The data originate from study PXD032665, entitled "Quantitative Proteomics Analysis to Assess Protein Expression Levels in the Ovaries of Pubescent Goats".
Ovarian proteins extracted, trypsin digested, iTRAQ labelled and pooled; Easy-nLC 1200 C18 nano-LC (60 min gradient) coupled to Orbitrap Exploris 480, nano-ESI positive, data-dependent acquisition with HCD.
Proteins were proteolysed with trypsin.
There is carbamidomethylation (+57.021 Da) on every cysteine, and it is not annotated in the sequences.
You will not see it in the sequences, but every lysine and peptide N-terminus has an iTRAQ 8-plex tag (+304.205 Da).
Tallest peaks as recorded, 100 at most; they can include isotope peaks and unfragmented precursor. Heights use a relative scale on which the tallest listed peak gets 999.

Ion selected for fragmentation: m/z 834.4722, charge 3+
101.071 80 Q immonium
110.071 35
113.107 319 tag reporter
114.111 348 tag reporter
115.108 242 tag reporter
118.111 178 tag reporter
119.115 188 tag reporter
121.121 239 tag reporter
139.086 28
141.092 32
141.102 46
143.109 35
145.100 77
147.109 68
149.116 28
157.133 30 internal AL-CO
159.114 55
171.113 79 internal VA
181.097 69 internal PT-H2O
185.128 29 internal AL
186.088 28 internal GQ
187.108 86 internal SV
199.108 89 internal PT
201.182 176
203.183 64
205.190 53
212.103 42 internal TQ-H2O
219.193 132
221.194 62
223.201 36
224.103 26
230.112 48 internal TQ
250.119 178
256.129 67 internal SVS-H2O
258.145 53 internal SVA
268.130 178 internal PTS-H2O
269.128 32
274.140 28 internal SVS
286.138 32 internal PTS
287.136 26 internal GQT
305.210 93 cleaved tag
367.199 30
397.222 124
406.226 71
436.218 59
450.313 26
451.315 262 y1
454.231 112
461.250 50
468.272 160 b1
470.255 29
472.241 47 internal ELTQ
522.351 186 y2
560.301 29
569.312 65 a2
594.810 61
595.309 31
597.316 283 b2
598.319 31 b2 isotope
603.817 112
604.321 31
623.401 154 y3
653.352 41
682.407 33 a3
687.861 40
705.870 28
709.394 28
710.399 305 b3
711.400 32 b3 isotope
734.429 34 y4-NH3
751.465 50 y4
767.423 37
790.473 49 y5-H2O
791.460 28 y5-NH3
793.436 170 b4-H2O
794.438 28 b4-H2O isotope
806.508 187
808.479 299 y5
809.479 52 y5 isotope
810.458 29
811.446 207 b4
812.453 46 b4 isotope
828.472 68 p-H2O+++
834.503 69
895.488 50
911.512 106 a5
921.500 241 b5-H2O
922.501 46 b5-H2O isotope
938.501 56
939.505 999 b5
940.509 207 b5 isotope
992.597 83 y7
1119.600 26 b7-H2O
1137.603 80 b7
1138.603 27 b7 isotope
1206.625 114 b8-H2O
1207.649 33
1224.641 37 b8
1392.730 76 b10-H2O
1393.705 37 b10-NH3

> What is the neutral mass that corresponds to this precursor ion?
2500.395 Da, obtained as 3 × (m/z − 1.00728).

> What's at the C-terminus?
It is lysine (K).

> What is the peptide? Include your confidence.
YELTQPTSVSVALGQTAK
Certainty: confident
Alternatives: nothing close

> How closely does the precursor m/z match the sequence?
With a calculated m/z of 834.4739, the error comes to -2.0 ppm.

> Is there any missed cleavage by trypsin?
No missed sites.

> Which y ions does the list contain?
y1, y2, y3, y4, y5 and y7.

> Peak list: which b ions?
b1, b2, b3, b4, b5, b7 and b8.